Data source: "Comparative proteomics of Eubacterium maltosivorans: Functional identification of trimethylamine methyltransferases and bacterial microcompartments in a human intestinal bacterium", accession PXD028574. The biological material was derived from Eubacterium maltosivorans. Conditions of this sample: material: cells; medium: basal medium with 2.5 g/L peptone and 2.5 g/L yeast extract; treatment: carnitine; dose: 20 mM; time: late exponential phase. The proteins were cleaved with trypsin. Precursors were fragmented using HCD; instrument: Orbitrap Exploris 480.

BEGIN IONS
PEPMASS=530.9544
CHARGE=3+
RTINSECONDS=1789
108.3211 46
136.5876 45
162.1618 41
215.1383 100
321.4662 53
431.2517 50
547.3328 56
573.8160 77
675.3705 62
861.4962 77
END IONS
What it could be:
1) EITTGDLSLNPFKR [tentative, 60%]
Observed mass: 1589.841 Da
Assignments:
a(2): 215.1383
y(7)++: 431.2517
y(4): 547.3328
y(10)++: 573.8160
y(7): 861.4962